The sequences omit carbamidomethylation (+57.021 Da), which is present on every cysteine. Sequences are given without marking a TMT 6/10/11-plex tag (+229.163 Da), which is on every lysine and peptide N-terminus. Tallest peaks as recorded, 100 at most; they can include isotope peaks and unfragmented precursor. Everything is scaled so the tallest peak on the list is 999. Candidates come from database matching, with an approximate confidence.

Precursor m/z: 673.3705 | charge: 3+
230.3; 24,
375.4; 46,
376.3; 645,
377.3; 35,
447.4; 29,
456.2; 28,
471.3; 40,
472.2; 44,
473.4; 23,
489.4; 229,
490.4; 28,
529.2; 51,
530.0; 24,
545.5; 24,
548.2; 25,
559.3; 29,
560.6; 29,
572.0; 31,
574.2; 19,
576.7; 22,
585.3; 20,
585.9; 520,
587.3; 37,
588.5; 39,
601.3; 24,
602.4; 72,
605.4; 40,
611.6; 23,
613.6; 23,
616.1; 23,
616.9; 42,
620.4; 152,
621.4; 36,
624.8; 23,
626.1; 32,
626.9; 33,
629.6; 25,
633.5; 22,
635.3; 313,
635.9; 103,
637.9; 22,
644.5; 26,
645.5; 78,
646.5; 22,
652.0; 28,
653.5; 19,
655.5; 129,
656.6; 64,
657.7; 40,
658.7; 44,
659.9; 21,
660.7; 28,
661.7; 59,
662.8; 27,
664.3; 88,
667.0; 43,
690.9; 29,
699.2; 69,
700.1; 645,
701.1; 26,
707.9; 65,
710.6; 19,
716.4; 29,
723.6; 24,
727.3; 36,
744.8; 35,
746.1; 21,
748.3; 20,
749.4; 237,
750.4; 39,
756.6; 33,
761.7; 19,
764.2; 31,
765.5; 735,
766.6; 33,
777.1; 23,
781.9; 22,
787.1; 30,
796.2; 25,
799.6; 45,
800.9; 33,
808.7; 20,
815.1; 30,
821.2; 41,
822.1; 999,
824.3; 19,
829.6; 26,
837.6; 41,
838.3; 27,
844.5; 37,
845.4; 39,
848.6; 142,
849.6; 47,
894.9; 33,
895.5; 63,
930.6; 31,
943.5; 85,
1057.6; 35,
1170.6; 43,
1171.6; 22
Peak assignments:
* 376.3 = y1
* 377.3 = y1 isotope
* 489.4 = y2
* 490.4 = y2 isotope
* 585.9 = b10²⁺
* 587.3 = b4
* 620.4 = y3
* 621.4 = y3 isotope
* 635.3 = b11²⁺
* 700.1 = b12²⁺
* 749.4 = y4
* 750.4 = y4 isotope
* 765.5 = b13²⁺
* 822.1 = b14²⁺
* 844.5 = b7
* 848.6 = y5
* 849.6 = y5 isotope
* 943.5 = b8
* 1170.6 = b10
* 1171.6 = b10 isotope
Peptide call: QGDGEAGVNIVEMLK [0.99]
Modifications: only the fixed ones
Chemical formula: C81[13C]8H150N20[15N]2O28S
Error: -1.1 ppm
Share of listed intensity explained: 64%
Organism: Homo sapiens
Measured neutral mass: 2017.090 Da
Order taken from the database: Q1-G4, E5-G7, N9-I10

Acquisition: Material from Homo sapiens was analysed. The proteins underwent trypsin digestion. For these measurements the instrument was Orbitrap Fusion Lumos and fragmentation was done by CID. Fragment m/z values are accurate only to about 0.5.